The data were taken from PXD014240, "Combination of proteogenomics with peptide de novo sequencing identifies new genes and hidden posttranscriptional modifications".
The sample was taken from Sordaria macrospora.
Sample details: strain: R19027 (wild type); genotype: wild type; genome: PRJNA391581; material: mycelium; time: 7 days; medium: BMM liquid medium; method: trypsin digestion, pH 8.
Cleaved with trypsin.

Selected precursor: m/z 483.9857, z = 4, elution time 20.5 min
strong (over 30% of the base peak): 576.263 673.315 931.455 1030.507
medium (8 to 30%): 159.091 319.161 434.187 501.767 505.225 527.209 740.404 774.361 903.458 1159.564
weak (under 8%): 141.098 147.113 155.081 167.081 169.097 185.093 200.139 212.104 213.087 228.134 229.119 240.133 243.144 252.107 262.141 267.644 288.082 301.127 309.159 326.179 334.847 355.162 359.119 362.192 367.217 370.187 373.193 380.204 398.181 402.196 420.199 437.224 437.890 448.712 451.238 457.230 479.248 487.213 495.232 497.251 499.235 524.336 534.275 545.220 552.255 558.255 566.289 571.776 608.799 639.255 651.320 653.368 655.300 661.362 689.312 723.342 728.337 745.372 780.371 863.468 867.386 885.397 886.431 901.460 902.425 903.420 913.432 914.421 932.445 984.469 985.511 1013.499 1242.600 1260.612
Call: KNHGPPGGWVETPAADGDK, 99%
Molecular formula: C84H125N25O28; Monoisotopic mass: 1931.9126 Da; Backbone bonds with an ion: 15 of 18; Species: Sordaria macrospora; Observed mass: 1931.914 Da; Order not shown by the fragments: K1-N2, P6-G8
Peak assignments: y1 147.113, int GP 155.081, Imm-W 159.091, int PA 169.097, int PGG 212.104, int VE 229.119, int PAA 240.133, b2 243.144, int NH 252.107, y2 262.141, b5^2 267.644, int DGD 288.082, int GGW 301.127, y3 319.161, int PAAD 355.162, int ADGD 359.119, b3-H2O 362.192, b8^2 373.193, b3 380.204, int PGGW 398.181, b4-NH3 420.199, y4 434.187, b4 437.224, b9-H2O^2 457.230, y5-H2O 487.213, int PPGGW 495.232, int PGGWV 497.251, y5 505.225, int PAADGD 527.209, b5 534.275, y6-H2O 558.255, b11-NH3^2 571.776, y6 576.263, y7-H2O 655.300, y7 673.315, b8-NH3 728.337, b8 745.372, y8 774.361, y9-H2O 885.397, a9 903.458, b9-H2O 913.432, b9-NH3 914.421, b9 931.455, y10-H2O 984.469, b10-NH3 1013.499, b10 1030.507, b11 1159.564, b12-H2O 1242.600, b12 1260.612